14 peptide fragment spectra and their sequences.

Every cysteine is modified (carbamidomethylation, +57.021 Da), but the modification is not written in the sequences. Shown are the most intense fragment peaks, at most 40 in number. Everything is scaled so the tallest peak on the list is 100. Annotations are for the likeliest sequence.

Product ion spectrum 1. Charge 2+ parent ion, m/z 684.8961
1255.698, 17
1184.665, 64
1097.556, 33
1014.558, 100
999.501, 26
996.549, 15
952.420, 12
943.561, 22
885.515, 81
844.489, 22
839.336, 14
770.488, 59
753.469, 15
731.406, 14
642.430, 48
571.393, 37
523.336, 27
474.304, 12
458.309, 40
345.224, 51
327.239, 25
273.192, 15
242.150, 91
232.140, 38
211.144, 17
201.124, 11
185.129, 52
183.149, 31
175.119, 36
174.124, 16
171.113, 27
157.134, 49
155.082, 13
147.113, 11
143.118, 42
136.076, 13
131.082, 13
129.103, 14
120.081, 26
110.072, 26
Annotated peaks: y(1) at 175.119 | y(2) at 232.140 | y(3) at 345.224 | y(4) at 458.309 | y(5) at 571.393 | y(6) at 642.430 | y(7) at 770.488 | y(8) at 885.515 | y(9) at 1014.558 | y(11) at 1184.665 | y(12) at 1255.698 | b(2) at 185.129 | b(3) at 242.150 | y(7)-NH3 at 753.469 | y(9)-H2O at 996.549 | a(2) at 157.134 | internal-GL-CO at 143.118 | internal-GL at 171.113
Best hit: LAGLEDQALILGR - 99%
Mods: none
Chemical formula: C60H105N17O19
Theoretical neutral mass: 1367.7773 Da
Cleavages seen: 12 of 12
Precursor neutral mass: 1367.778 Da

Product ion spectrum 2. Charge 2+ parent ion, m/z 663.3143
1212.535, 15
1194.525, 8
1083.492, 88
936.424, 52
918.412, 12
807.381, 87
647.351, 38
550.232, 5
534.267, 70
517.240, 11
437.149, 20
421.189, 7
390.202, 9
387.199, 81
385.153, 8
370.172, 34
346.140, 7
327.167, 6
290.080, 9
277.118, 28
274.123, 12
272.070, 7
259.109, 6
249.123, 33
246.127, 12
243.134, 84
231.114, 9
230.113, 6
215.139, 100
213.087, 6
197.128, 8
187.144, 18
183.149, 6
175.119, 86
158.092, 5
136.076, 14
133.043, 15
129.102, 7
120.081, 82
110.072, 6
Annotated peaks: y(1) at 175.119 | y(3) at 387.199 | y(4) at 534.267 | y(5) at 647.351 | y(6) at 807.381 | y(7) at 936.424 | y(8) at 1083.492 | y(9) at 1212.535 | b(2) at 243.134 | b(3) at 390.202 | y(1)-NH3 at 158.092 | y(3)-NH3 at 370.172 | y(4)-NH3 at 517.240 | y(7)-H2O at 918.412 | y(9)-H2O at 1194.525 | a(2) at 215.139 | internal-PD at 213.087 | internal-CL-CO at 246.127 | internal-EF-CO at 249.123 | internal-EF-H2O at 259.109 | internal-EC-H2O at 272.070 | internal-CL at 274.123 | internal-EF at 277.118 | internal-EC at 290.080 | internal-CLF at 421.189 | internal-FEC at 437.149 | internal-FECL at 550.232 | imm F at 120.081 | imm C(cam) at 133.043
Best hit: LEFECLFPDR - 99%
Mods: only the fixed ones
Chemical formula: C60H88N14O18S
Theoretical neutral mass: 1324.6122 Da
Cleavages seen: 8 of 9
Protein: Integrator complex subunit 5 isoform X1 (LOC118262053, A0A9R0CTY4)
Organism: Spodoptera frugiperda
Precursor neutral mass: 1324.614 Da

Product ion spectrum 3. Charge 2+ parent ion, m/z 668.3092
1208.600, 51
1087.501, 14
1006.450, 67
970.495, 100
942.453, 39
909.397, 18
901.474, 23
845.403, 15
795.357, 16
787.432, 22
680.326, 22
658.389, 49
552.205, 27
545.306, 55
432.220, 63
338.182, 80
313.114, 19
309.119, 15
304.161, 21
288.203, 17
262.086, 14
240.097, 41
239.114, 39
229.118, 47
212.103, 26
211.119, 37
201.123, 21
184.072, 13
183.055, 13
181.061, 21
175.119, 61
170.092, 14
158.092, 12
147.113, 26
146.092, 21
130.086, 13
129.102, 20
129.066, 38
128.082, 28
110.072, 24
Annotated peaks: y(1) at 147.113 | y(6) at 680.326 | y(7) at 795.357 | y(8) at 909.397 | y(9) at 1006.450 | b(2) at 229.118 | y(1)-H2O at 129.102 | y(1)-NH3 at 130.086 | y(8)-CH4SO at 845.403 | y(9)-CH4SO at 942.453 | a(2) at 201.123
Best hit: LDTPNDGM(ox)ETVK - 99%
Mods: oxidation on M8
Chemical formula: C54H90N14O23S
Theoretical neutral mass: 1334.6024 Da
Cleavages seen: 6 of 11
Precursor neutral mass: 1334.604 Da

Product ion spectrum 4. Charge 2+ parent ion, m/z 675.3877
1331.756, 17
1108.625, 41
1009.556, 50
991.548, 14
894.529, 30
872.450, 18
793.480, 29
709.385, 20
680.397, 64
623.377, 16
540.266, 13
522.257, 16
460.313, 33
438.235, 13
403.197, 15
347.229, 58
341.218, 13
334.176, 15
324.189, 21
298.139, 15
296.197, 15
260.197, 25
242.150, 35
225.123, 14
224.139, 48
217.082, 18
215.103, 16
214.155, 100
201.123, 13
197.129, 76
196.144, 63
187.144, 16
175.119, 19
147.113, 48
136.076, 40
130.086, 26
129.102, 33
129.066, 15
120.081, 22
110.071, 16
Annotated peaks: y(1) at 147.113 | y(2) at 260.197 | y(3) at 347.229 | y(4) at 460.313 | y(5) at 623.377 | y(6) at 680.397 | y(7) at 793.480 | y(8) at 894.529 | y(9) at 1009.556 | y(10) at 1108.625 | b(2) at 242.150 | b(3) at 341.218 | y(1)-H2O at 129.102 | y(1)-NH3 at 130.086 | y(9)-H2O at 991.548 | b(2)-H2O at 224.139 | b(2)-NH3 at 225.123 | b(3)-NH3 at 324.189 | b(4)-H2O at 438.235 | b(5)-NH3 at 540.266 | b(7)-H2O at 709.385 | b(8)-H2O at 872.450 | a(2) at 214.155 | internal-LS at 201.123 | internal-VD at 215.103 | internal-DT at 217.082 | internal-LGY at 334.176 | imm Y at 136.076
Best hit: QLVDTLGYLSLK - 99%
Mods: none
Chemical formula: C62H104N14O19
Theoretical neutral mass: 1348.7602 Da
Cleavages seen: 10 of 11
Protein: SFRICE_003915 (SFRICE_003915, A0A2H1V5Y6)
Organism: Spodoptera frugiperda
Precursor neutral mass: 1348.761 Da

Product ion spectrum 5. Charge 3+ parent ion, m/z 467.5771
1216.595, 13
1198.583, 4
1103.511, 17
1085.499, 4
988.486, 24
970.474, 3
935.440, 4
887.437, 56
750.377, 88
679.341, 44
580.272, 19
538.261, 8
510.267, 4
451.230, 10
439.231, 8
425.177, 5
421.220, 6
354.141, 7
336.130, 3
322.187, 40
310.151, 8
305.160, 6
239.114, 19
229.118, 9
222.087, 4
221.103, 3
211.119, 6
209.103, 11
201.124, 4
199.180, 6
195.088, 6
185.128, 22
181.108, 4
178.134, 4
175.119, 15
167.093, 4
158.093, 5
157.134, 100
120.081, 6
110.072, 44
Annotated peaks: y(1) at 175.119 | y(2) at 322.187 | y(3) at 451.230 | y(4) at 580.272 | y(5) at 679.341 | y(6) at 750.377 | y(7) at 887.437 | y(8) at 988.486 | y(9) at 1103.511 | y(10) at 1216.595 | b(2) at 185.128 | y(1)-NH3 at 158.093 | y(2)-NH3 at 305.160 | y(8)-H2O at 970.474 | y(9)-H2O at 1085.499 | y(10)-H2O at 1198.583 | a(2) at 157.134 | internal-HA-CO at 181.108 | internal-LD-CO at 201.124 | internal-HA at 209.103 | internal-TH-CO at 211.119 | internal-TH-H2O at 221.103 | internal-LD at 229.118 | internal-TH at 239.114 | internal-THA at 310.151 | internal-DTH-H2O at 336.130 | internal-DTH at 354.141 | internal-DTHA at 425.177 | imm H at 110.072 | imm F at 120.081
Best hit: ALLDTHAVEEFR - 99%
Mods: none
Chemical formula: C62H97N17O20
Theoretical neutral mass: 1399.7096 Da
Cleavages seen: 10 of 11
Precursor neutral mass: 1399.709 Da

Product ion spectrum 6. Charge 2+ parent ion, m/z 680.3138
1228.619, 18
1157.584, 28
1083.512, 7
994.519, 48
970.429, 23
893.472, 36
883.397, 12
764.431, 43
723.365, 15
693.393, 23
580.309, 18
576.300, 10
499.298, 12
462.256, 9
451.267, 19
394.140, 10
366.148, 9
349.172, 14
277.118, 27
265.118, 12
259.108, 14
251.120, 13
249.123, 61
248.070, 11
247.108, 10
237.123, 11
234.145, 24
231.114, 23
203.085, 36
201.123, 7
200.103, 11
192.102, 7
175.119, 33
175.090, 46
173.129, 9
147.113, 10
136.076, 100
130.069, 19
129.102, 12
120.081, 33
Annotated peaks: y(1) at 147.113 | y(2) at 234.145 | y(3) at 349.172 | y(4) at 462.256 | y(5) at 576.300 | y(6) at 723.365 | y(7) at 883.397 | y(8) at 970.429 | y(9) at 1083.512 | b(2) at 277.118 | y(1)-H2O at 129.102 | b(2)-H2O at 259.108 | a(2) at 249.123 | imm F at 120.081
Best hit: EFLSCFNLDSK - 99%
Mods: only the fixed ones
Chemical formula: C60H90N14O20S
Theoretical neutral mass: 1358.6177 Da
Cleavages seen: 9 of 10
Precursor neutral mass: 1358.613 Da

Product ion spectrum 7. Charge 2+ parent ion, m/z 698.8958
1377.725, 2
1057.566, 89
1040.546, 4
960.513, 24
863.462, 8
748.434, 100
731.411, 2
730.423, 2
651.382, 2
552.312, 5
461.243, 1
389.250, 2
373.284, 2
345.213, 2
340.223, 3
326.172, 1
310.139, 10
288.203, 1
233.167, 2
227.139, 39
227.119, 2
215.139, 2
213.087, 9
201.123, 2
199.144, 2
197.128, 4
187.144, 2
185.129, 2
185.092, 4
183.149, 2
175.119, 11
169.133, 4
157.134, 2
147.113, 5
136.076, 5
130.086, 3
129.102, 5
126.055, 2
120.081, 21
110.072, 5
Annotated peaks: y(1) at 175.119 | y(2) at 288.203 | y(3) at 389.250 | y(4) at 552.312 | y(5) at 651.382 | y(6) at 748.434 | y(7) at 863.462 | y(8) at 960.513 | y(9) at 1057.566 | b(2) at 227.139 | b(3) at 340.223 | y(6)-H2O at 730.423 | y(6)-NH3 at 731.411 | y(9)-NH3 at 1040.546 | a(2) at 199.144 | internal-PV-CO at 169.133 | internal-PD-CO at 185.092 | internal-TI-CO at 187.144 | internal-PV at 197.128 | internal-PD at 213.087 | internal-TI at 215.139 | internal-PPD at 310.139 | internal-PVYT at 461.243 | imm Y at 136.076
Best hit: (ac)-ALLPPDPVYTIR - 99%
Mods: acetylation on the N-terminus
Chemical formula: C66H105N15O18
Theoretical neutral mass: 1395.7762 Da
Cleavages seen: 10 of 11
Precursor neutral mass: 1395.777 Da

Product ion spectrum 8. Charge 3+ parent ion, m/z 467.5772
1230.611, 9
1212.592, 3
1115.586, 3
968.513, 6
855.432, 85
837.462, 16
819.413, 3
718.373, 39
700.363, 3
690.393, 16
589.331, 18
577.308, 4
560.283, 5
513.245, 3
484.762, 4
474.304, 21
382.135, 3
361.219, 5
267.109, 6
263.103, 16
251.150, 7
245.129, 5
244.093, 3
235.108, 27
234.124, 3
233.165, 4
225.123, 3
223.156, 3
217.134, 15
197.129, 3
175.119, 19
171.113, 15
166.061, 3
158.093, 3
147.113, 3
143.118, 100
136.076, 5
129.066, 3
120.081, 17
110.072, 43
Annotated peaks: y(1) at 175.119 | y(3) at 361.219 | y(4) at 474.304 | y(5) at 589.331 | y(6) at 718.373 | y(7) at 855.432 | y(8) at 968.513 | y(8)^2 at 484.762 | y(9) at 1115.586 | y(10) at 1230.611 | b(2) at 171.113 | y(1)-NH3 at 158.093 | y(6)-H2O at 700.363 | y(10)-H2O at 1212.592 | a(2) at 143.118 | internal-LH-CO at 223.156 | internal-DF-CO at 235.108 | internal-LH at 251.150 | internal-DF at 263.103 | internal-HE at 267.109 | internal-HED at 382.135 | internal-DFLH at 513.245 | imm H at 110.072 | imm F at 120.081
Best hit: GLDFLHEDLSVR - 99%
Mods: none
Chemical formula: C62H97N17O20
Theoretical neutral mass: 1399.7096 Da
Cleavages seen: 9 of 11
Protein: Glycosyltransferase family 92 protein (SFRICE_029499, A0A2H1WBD4)
Organism: Spodoptera frugiperda
Precursor neutral mass: 1399.710 Da

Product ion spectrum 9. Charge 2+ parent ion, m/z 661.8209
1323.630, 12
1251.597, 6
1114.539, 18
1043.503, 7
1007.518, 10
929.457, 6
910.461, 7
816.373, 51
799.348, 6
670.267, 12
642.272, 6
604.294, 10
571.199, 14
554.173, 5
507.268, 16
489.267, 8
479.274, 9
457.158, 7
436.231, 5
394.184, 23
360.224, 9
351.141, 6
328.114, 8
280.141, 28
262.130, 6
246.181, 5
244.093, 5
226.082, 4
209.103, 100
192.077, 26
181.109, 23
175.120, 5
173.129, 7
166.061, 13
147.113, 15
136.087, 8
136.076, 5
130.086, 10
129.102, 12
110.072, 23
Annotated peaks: y(1) at 147.113 | y(2) at 246.181 | y(3) at 360.224 | y(4) at 489.267 | y(5) at 604.294 | y(7) at 816.373 | y(8) at 929.457 | y(9) at 1043.503 | y(10) at 1114.539 | y(11) at 1251.597 | b(2) at 209.103 | b(3) at 280.141 | b(4) at 394.184 | b(5) at 507.268 | y(1)-H2O at 129.102 | y(1)-NH3 at 130.086 | y(7)-NH3 at 799.348 | b(3)-H2O at 262.130 | a(2) at 181.109 | a(5) at 479.274 | internal-EN-H2O at 226.082 | internal-EN at 244.093 | internal-PDD at 328.114 | internal-HANI at 436.231 | internal-PDDE at 457.158 | internal-PDDEN at 571.199 | internal-PDDENV at 670.267 | imm H at 110.072
Best hit: AHANIPDDENVK - 99%
Mods: none
Chemical formula: C55H87N17O21
Theoretical neutral mass: 1321.6262 Da
Cleavages seen: 10 of 11
Precursor neutral mass: 1321.627 Da

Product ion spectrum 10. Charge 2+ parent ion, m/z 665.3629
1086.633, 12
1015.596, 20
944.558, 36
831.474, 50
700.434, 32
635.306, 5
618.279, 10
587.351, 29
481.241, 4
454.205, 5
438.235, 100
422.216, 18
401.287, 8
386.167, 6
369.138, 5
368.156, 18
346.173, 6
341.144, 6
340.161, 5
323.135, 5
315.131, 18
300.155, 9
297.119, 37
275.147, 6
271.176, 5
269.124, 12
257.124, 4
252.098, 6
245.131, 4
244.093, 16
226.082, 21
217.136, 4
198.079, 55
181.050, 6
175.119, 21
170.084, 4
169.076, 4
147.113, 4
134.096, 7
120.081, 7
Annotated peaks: y(1) at 175.119 | y(3) at 401.287 | y(5) at 587.351 | y(6) at 700.434 | y(7) at 831.474 | y(8) at 944.558 | y(9) at 1015.596 | y(10) at 1086.633 | b(2) at 244.093 | b(3) at 315.131 | b(4) at 386.167 | y(2)-NH3 at 271.176 | b(2)-H2O at 226.082 | b(3)-H2O at 297.119 | b(4)-H2O at 368.156 | b(4)-NH3 at 369.138 | b(5)-H2O at 481.241 | internal-LM-CO at 217.136 | internal-LM at 245.131 | internal-NAA at 257.124 | internal-LGE at 300.155
Best hit: ENAALMLGEIIR - 99%
Mods: none
Chemical formula: C57H100N16O18S
Theoretical neutral mass: 1328.7122 Da
Cleavages seen: 8 of 11
Precursor neutral mass: 1328.711 Da

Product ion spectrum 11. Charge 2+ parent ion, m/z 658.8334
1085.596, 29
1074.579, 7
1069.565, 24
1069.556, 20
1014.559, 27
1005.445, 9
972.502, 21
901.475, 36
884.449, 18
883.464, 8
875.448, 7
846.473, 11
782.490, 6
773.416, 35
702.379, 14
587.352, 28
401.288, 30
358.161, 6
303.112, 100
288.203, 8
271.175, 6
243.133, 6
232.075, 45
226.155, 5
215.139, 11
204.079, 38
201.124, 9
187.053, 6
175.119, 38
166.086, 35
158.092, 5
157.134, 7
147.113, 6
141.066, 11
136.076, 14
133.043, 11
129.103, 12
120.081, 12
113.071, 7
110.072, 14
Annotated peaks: y(1) at 175.119 | y(2) at 288.203 | y(3) at 401.288 | y(5) at 587.352 | y(6) at 702.379 | y(7) at 773.416 | y(8) at 901.475 | y(9) at 1014.559 | y(10) at 1085.596 | b(2) at 232.075 | b(3) at 303.112 | y(1)-NH3 at 158.092 | y(2)-NH3 at 271.175 | y(8)-H2O at 883.464 | y(8)-NH3 at 884.449 | a(1) at 133.043 | a(2) at 204.079
Best hit: CAALQADADLLR - 99%
Mods: only the fixed ones
Chemical formula: C54H93N17O19S
Theoretical neutral mass: 1315.6554 Da
Cleavages seen: 9 of 11
Precursor neutral mass: 1315.652 Da

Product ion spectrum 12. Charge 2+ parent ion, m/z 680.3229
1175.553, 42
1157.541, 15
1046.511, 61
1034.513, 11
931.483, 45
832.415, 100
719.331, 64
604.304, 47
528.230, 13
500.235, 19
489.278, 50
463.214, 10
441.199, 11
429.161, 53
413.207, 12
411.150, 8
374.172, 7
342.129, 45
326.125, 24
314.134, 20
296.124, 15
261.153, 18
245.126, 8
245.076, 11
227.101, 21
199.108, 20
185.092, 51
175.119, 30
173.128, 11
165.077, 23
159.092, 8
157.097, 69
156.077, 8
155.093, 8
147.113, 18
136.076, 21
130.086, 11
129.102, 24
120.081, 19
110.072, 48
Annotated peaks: y(1) at 175.119 | y(4) at 489.278 | y(5) at 604.304 | y(6) at 719.331 | y(7) at 832.415 | y(8) at 931.483 | y(9) at 1046.511 | y(10) at 1175.553 | b(2) at 185.092 | b(3) at 314.134 | b(4) at 429.161 | b(5) at 528.230 | y(2)-NH3 at 245.126 | y(10)-H2O at 1157.541 | b(3)-H2O at 296.124 | b(4)-H2O at 411.150 | a(2) at 157.097 | a(5) at 500.235 | internal-PE-CO at 199.108 | internal-PE at 227.101 | internal-ED at 245.076 | internal-PED at 342.129 | internal-PEDV at 441.199
Best hit: SPEDVIDDNLSR - 99%
Mods: none
Chemical formula: C55H90N16O24
Theoretical neutral mass: 1358.6314 Da
Cleavages seen: 8 of 11
Precursor neutral mass: 1358.631 Da

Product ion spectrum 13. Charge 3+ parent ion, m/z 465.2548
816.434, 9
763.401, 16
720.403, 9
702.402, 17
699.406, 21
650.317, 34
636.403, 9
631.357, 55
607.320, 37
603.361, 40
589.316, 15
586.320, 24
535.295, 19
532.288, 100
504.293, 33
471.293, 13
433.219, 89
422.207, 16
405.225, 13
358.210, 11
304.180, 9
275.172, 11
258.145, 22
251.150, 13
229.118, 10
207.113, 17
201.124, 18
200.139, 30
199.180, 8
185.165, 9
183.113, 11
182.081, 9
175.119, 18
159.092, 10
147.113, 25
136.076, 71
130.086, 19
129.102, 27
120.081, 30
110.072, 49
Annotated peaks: y(1) at 147.113 | y(2) at 275.172 | y(3) at 422.207 | y(4) at 535.295 | y(5) at 650.317 | y(6) at 763.401 | b(2) at 304.180 | b(3) at 433.219 | b(4) at 532.288 | b(5) at 631.357 | y(1)-H2O at 129.102 | y(1)-NH3 at 130.086 | y(2)-NH3 at 258.145 | y(3)-CH4SO at 358.210 | y(4)-CH4SO at 471.293 | y(5)-CH4SO at 586.320 | y(6)-CH4SO at 699.406 | a(3) at 405.225 | a(4) at 504.293 | a(5) at 603.361 | internal-EV-CO at 201.124 | internal-EV at 229.118 | imm F at 120.081
Best hit: RFEVVLDLM(ox)QK - 99%
Mods: oxidation on M9
Chemical formula: C62H104N16O18S
Theoretical neutral mass: 1392.7435 Da
Cleavages seen: 9 of 10
Precursor neutral mass: 1392.743 Da

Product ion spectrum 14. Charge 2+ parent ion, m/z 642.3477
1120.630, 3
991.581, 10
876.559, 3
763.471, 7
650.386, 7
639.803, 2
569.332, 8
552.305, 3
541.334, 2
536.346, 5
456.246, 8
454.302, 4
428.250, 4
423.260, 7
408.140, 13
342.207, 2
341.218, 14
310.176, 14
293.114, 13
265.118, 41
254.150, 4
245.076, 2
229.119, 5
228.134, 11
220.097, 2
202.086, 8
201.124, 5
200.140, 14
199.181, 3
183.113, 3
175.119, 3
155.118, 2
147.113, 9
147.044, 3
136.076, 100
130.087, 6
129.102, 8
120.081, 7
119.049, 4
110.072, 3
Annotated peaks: y(1) at 147.113 | y(2) at 310.176 | y(3) at 423.260 | y(4) at 536.346 | y(5) at 650.386 | y(6) at 763.471 | y(7) at 876.559 | y(8) at 991.581 | y(9) at 1120.630 | b(2) at 293.114 | b(3) at 408.140 | y(1)-H2O at 129.102 | y(1)-NH3 at 130.087 | y(9)-NH3^2 at 552.305 | a(2) at 265.118 | internal-LN-CO at 200.140 | internal-DL-CO at 201.124 | internal-LN at 228.134 | internal-DL at 229.119 | internal-ED at 245.076 | internal-LLN at 341.218 | internal-LLNL at 454.302 | internal-DLLN at 456.246 | imm Y at 136.076
Best hit: YEDLLNLLYK - 99%
Mods: none
Chemical formula: C61H94N12O18
Theoretical neutral mass: 1282.6809 Da
Cleavages seen: 9 of 9
Precursor neutral mass: 1282.681 Da

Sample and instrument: Species listed for the study: Spodoptera frugiperda and Trichoplusia ni. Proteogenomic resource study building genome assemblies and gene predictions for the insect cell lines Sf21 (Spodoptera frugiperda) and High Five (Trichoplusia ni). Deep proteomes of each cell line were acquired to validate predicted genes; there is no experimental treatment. Enzymatic digestion was performed using trypsin. Note that fragments of known charge are reported as if singly charged.